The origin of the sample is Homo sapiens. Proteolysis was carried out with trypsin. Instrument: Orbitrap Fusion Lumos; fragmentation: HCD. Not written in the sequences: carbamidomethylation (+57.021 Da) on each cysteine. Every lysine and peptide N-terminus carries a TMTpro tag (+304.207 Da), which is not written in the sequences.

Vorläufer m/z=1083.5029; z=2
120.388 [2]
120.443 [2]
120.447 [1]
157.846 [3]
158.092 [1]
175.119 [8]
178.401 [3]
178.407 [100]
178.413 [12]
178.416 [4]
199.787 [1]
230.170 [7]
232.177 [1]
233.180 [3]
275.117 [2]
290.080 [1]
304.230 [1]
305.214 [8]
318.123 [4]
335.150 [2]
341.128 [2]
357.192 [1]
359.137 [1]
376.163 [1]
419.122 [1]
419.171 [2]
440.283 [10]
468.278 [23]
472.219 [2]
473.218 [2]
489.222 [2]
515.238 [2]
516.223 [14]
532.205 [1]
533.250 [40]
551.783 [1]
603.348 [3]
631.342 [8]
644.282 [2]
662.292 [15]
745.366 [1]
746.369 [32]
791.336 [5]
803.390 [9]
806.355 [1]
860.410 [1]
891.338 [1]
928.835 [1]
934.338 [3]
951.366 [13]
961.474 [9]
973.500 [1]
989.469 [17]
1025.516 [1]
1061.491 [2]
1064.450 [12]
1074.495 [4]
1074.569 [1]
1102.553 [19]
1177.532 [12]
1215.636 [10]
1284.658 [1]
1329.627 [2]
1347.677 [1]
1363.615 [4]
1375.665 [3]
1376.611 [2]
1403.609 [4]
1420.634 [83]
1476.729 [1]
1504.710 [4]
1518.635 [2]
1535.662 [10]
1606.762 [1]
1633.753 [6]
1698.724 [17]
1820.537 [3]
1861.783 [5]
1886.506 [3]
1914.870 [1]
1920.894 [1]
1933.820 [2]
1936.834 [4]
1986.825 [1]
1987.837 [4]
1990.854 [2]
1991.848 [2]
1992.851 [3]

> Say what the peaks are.
y1 (175.119), y2 (335.150), y4 (533.250), y5 (662.292), y6 (791.336), y7 (951.366), y8 (1064.450), y9 (1177.532), y10 (1363.615), y11 (1420.634), y12 (1535.662), y13 (1698.724), b1 (468.278), b2 (631.342), b3 (746.369), b4 (803.390), b5 (989.469), b6 (1102.553), b7 (1215.636), b8 (1375.665), b9 (1504.710), b10 (1633.753), y1-NH3 (158.092), y2-NH3 (318.123), y3-NH3 (419.171), y4-H2O (515.238), y4-NH3 (516.223), y5-H2O (644.282), y7-NH3 (934.338), y11-NH3 (1403.609), y12-NH3 (1518.635), a1 (440.283), a2 (603.348), a5 (961.474), a8 (1347.677), p-H2O 2+ (1074.495), int(CE) (290.080), int(GWL) (357.192), int(DGW) (359.137), int(CEE) (419.122), int(DGWL) (472.219), int(ICEE) (532.205), intact tag (305.214)

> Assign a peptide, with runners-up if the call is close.
YYDGWLICEEPTCR
Probability: 99%